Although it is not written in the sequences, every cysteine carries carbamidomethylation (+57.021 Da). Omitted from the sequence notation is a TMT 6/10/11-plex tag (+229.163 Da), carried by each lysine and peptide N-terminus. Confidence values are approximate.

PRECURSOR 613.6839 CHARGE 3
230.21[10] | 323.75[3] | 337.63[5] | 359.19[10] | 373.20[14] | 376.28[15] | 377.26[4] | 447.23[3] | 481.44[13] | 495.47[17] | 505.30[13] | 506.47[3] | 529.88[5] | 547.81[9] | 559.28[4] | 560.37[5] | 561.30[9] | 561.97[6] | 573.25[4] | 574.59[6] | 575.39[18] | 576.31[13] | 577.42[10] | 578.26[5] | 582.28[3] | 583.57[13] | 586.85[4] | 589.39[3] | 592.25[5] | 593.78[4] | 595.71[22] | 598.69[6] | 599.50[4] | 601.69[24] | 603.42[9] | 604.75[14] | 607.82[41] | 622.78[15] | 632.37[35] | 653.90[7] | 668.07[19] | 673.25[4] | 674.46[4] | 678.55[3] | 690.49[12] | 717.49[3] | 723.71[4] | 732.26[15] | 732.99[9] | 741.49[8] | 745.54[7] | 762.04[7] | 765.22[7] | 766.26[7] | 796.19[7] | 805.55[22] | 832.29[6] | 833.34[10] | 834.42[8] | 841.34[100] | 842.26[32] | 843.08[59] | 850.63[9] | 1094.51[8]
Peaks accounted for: 359.19 = y1-NH3+, 373.20 = b3++, 376.28 = y1+, 377.26 = y1+ iso1, 495.47 = b5++, 505.30 = y2+, 506.47 = y2+ iso1, 547.81 = y7++, 559.28 = y3-NH3+, 575.39 = b6++, 576.31 = y3+, 583.57 = y8++, 607.82 = precursor-H2O+++, 632.37 = b7++, 668.07 = b8++, 674.46 = b2+, 690.49 = y4+, 717.49 = a3+, 732.26 = b9++, 745.54 = b3+, 762.04 = y9++, 833.34 = y5-NH3+, 1094.51 = y7+
Candidate peptides:
1. SKAPFCNAEK (99%)
Chemical formula: C73[13C]12H138N17[15N]3O22S
Error: -1.6 ppm
Matched intensity: 38%
Bond coverage: 8 of 9
Neutral mass: 1838.030 Da

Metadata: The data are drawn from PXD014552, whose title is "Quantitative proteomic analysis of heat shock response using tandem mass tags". Sample species: Saccharomyces cerevisiae. Recorded for this sample: run type: fraction series; method: TMT 2-plex, multinotch SPS-MS3, Orbitrap Fusion; fraction: super-fraction 11. Low-resolution MS/MS; allow 0.5 m/z on fragment masses.